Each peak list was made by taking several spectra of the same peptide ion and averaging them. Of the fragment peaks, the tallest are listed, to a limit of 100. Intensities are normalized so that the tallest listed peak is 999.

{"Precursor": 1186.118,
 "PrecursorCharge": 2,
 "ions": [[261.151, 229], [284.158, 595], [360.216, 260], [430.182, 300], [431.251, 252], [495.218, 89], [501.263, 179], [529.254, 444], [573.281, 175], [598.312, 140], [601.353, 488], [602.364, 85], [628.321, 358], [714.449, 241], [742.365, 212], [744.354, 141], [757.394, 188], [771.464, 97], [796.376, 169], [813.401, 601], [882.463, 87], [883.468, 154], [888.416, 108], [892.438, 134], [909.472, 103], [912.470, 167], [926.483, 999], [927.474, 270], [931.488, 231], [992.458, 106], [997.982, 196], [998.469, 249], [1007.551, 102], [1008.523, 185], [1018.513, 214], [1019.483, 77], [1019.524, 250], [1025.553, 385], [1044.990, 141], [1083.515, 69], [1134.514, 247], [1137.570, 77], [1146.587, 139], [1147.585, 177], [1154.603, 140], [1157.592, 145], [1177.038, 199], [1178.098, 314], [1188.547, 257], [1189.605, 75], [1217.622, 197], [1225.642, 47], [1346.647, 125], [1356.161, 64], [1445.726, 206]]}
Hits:
#1 ATQEVVNAIVEAQSC(cam)GLGLAVNK: 99%
Mods: carbamidomethylation on C15
Chemical formula: C100H171N29O35S
Assignments: 261.151 y2, 360.216 y3, 430.182 b4, 431.251 y4, 501.263 a5, 529.254 b5, 601.353 y6, 602.364 y6 isotope, 628.321 b6, 714.449 y7, 742.365 b7, 771.464 y8, 796.376 b8-NH3, 813.401 b8, 909.472 b9-NH3, 926.483 b9, 927.474 b9 isotope, 931.488 y9, 1007.551 b10-H2O, 1008.523 b10-NH3, 1018.513 y10, 1019.524 y10 isotope, 1025.553 b10, 1137.570 b11-NH3, 1146.587 y11, 1147.585 y11 isotope, 1154.603 b11, 1217.622 y12, 1225.642 b12, 1346.647 y13, 1445.726 y14

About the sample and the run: organism=Zea mays. Fragmentation: CID.